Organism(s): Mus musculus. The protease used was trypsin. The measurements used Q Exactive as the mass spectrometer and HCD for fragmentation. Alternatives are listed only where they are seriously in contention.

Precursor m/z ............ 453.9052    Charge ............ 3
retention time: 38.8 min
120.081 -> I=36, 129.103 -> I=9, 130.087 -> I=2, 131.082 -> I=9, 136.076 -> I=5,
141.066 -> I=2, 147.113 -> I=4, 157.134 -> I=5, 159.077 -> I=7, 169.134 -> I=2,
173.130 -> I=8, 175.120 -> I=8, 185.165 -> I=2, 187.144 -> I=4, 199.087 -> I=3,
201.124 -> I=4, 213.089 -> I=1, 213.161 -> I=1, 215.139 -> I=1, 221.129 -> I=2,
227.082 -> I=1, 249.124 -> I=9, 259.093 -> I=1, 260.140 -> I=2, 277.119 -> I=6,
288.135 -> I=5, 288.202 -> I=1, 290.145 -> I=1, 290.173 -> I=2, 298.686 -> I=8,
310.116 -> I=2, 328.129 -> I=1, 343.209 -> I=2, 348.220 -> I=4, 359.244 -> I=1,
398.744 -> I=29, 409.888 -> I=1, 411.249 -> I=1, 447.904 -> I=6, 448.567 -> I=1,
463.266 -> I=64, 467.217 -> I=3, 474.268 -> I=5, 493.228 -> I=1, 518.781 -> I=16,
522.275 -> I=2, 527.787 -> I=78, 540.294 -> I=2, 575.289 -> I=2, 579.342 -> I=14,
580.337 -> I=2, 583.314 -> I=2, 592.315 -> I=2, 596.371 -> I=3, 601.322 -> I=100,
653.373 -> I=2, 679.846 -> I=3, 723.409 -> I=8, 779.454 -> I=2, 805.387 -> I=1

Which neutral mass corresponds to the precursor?
From (m/z − 1.00728) × 3 we get 1358.694 Da.

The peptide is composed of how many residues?
12 amino acid residues.

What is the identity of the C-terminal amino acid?
Arginine, written R.

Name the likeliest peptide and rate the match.
GTFEETVPRAPR, 0.99

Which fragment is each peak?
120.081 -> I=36 [immonium F], 129.103 -> I=9 [none], 130.087 -> I=2 [none], 131.082 -> I=9 [a2], 136.076 -> I=5 [none],
141.066 -> I=2 [b2-H2O], 147.113 -> I=4 [none], 157.134 -> I=5 [none], 159.077 -> I=7 [b2], 169.134 -> I=2 [none],
173.130 -> I=8 [internal TV-CO], 175.120 -> I=8 [y1], 185.165 -> I=2 [none], 187.144 -> I=4 [none], 199.087 -> I=3 [none],
201.124 -> I=4 [internal TV], 213.089 -> I=1 [none], 213.161 -> I=1 [none], 215.139 -> I=1 [none], 221.129 -> I=2 [internal TF-CO],
227.082 -> I=1 [none], 249.124 -> I=9 [internal TF], 259.093 -> I=1 [internal EE], 260.140 -> I=2 [none], 277.119 -> I=6 [internal FE],
288.135 -> I=5 [b3-H2O], 288.202 -> I=1 [none], 290.145 -> I=1 [none], 290.173 -> I=2 [y5-NH3(2+)], 298.686 -> I=8 [y5(2+)],
310.116 -> I=2 [none], 328.129 -> I=1 [none], 343.209 -> I=2 [y3], 348.220 -> I=4 [y6(2+)], 359.244 -> I=1 [none],
398.744 -> I=29 [y7(2+)], 409.888 -> I=1 [none], 411.249 -> I=1 [none], 447.904 -> I=6 [precursor-H2O(3+)], 448.567 -> I=1 [none],
463.266 -> I=64 [y8(2+)], 467.217 -> I=3 [none], 474.268 -> I=5 [none], 493.228 -> I=1 [none], 518.781 -> I=16 [y9-H2O(2+)],
522.275 -> I=2 [none], 527.787 -> I=78 [y9(2+)], 540.294 -> I=2 [none], 575.289 -> I=2 [none], 579.342 -> I=14 [y5-NH3],
580.337 -> I=2 [none], 583.314 -> I=2 [none], 592.315 -> I=2 [y10-H2O(2+)], 596.371 -> I=3 [none], 601.322 -> I=100 [y10(2+)],
653.373 -> I=2 [none], 679.846 -> I=3 [none], 723.409 -> I=8 [none], 779.454 -> I=2 [y7-NH3], 805.387 -> I=1 [none]

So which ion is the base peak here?
m/z 601.322 is labelled y10(2+), which refers to the last 10 residues (FEETVPRAPR), charge 2+.

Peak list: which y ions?
y1, y3, y5, y6, y7, y8, y9 and y10.

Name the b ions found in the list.
b2.